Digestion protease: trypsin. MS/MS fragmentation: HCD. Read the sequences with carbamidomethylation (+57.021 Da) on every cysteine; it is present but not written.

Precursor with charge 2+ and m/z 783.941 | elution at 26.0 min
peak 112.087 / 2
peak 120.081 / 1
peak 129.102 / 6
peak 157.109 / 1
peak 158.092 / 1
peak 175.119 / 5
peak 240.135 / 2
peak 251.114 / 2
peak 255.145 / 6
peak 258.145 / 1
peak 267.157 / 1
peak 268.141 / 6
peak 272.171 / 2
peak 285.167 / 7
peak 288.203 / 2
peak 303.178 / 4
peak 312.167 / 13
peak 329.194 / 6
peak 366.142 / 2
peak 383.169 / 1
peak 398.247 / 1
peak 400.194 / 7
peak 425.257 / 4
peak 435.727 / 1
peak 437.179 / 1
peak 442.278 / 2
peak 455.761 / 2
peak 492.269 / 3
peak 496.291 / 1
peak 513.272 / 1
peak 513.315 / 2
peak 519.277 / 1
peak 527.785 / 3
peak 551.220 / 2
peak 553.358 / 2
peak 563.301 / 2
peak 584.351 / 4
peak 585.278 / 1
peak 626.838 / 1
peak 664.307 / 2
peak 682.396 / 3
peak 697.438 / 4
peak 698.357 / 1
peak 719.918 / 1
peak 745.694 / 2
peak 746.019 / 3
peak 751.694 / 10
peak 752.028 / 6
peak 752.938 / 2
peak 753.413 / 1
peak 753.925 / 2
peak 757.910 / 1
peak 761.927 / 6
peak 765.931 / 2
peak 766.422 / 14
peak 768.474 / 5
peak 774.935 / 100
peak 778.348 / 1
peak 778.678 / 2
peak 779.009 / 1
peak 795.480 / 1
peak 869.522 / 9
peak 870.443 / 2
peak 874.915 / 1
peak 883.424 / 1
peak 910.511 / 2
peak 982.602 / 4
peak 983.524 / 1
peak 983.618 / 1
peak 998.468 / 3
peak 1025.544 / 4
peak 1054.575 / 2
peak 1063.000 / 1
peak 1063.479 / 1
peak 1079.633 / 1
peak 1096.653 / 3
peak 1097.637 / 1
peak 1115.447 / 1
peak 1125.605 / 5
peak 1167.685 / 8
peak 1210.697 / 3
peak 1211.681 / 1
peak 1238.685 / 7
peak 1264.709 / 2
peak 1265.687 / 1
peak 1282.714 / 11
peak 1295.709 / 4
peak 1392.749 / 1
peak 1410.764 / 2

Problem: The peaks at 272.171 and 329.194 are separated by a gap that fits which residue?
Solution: Taking the difference yields 57.023, in agreement with glycine (G), residue mass 57.021.

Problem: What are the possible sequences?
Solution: QRDANLTALAAIGPR (secure)

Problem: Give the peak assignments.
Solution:
mz,ion
112.09,imm. R-NH3
157.11,y1-H2O
158.09,y1-NH3
175.12,y1
255.15,y2-NH3
267.16,b2-H2O
268.14,b2-NH3
272.17,y2
285.17,b2
312.17,y3-NH3
329.19,y3
383.17,b3-NH3
400.19,b3
425.26,y4-NH3
435.73,b8^2
442.28,y4
492.27,b9^2
496.29,y5-NH3
513.32,y5
519.28,b10-NH3^2
527.79,b10^2
563.30,b11^2
584.35,y6
585.28,b5
697.44,y7
698.36,b6
719.92,y14^2
768.47,y8
774.94,p-H2O^2
869.52,y9
870.44,b8
982.60,y10
983.52,b9
1054.58,b10
1079.63,y11-NH3
1096.65,y11
1125.61,b11
1167.69,y12
1210.70,a12
1238.69,b12
1264.71,y13-H2O
1265.69,y13-NH3
1282.71,y13
1295.71,b13
1392.75,b14

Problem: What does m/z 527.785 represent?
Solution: The m/z 527.785 peak is b10^2, meaning the first 10 residues (QRDANLTALA), charge 2+.

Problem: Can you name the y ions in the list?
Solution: y1, y2, y3, y4, y5, y6, y7, y8, y9, y10, y11, y12, y13 and y14.

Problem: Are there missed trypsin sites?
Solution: The enzyme failed to cut after R2, giving a count of 1.